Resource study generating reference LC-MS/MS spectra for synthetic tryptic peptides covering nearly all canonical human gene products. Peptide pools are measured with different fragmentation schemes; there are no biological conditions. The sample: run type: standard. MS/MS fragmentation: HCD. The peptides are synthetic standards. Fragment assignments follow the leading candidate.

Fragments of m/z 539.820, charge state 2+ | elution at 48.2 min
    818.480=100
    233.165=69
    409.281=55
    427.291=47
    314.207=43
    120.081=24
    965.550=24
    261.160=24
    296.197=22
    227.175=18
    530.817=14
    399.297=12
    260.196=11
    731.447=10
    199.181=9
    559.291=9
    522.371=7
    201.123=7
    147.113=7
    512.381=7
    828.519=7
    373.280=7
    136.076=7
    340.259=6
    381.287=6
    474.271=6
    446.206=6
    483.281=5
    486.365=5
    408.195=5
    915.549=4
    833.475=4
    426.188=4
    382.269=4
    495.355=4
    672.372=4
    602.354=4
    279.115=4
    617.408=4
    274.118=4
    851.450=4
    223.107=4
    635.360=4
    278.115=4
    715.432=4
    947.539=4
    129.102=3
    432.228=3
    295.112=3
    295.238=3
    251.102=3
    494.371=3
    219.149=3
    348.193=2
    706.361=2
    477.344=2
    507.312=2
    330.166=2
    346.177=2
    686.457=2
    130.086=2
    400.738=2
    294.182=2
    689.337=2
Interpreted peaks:
  147.113 y1 +K
  260.196 y2 +L
  373.280 y3 +I
  486.365 y4 +L
  617.408 y5 +M
  731.447 y6 +N
  818.480 y7 +S
  965.550 y8 +F
  483.281 y8^2
  261.160 b2 +LF
  348.193 b3 +S
  706.361 b6 +NML
  129.102 y1-H2O
  130.086 y1-NH3
  400.738 y7-H2O^2
  947.539 y8-H2O
  474.271 y8-H2O^2
  689.337 b6-NH3
  233.165 a2
  530.817 precursor-H2O^2
  199.181 LI-CO internal
  227.175 LI internal
  340.259 LIL internal
  446.206 SNML internal
  120.081 immonium F
Ranked matches:
#1 LFSNMLILK | confident, 99%
PTMs: none
Elemental formula: C51H87N11O12S
Theoretical neutral mass: 1077.6256 Da
Share of listed intensity explained: 53%
Cleavages seen: 8 of 8
Order not shown by the fragments: none